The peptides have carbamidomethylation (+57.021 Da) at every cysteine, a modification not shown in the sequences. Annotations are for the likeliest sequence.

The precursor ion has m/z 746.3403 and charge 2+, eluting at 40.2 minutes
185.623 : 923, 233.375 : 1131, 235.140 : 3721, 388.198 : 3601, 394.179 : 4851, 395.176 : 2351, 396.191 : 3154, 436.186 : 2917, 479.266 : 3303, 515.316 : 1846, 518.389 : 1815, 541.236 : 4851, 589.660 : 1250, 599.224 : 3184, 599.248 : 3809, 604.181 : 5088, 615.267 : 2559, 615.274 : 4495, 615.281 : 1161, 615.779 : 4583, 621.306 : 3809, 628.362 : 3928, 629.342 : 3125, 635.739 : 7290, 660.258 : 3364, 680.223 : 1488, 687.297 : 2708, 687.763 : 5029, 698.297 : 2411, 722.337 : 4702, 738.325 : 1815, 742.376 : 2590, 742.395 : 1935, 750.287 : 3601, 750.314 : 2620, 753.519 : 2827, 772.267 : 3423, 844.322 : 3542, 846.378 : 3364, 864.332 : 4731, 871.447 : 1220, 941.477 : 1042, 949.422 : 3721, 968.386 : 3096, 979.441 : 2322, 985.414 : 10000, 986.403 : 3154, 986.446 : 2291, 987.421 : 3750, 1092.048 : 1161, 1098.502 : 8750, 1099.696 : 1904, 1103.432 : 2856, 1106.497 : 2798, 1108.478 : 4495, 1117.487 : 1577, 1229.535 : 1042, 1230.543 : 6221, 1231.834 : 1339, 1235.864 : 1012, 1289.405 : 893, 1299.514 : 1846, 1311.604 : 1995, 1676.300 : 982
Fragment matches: y_7 = 985.414 | y_8 = 1098.502 | b_3 = 394.179 | y_8-NH3 2+ = 541.236 | b_6 = 864.332 | y_9 2+ isotope = 615.779 | y_9 2+ = 615.274 | a_2 = 235.140 | b_5 = 750.287 | Y[+79.9663]NLQ internal = 599.224 | y_7-NH3 = 968.386 | y_6 = 742.376 | y_9 = 1229.535
Proposed peptide: VYMLY[+79.9663]NLQPDR, probability 99%
Modifications: phosphorylation on Y5; Chemical formula: C64H99N16O21PS; Calculated mass: 1490.6629 Da; Error: +2.1 ppm; Intensity explained: 30%; Cleavages seen: 5 of 10; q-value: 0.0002; Taxon: Homo sapiens; Precursor neutral mass: 1490.666 Da; Residues the ladder does not order: V1-Y2, L7-R11

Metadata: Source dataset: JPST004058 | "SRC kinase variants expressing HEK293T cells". In terms of species, the sample is from Homo sapiens. HEK293T cells expressing GFP-fused SRC kinase domain variants were compared with GFP-only control cells. Phosphopeptides were enriched and analysed by phosphoproteomics to study the effects of the variants. The proteins had been digested by trypsin.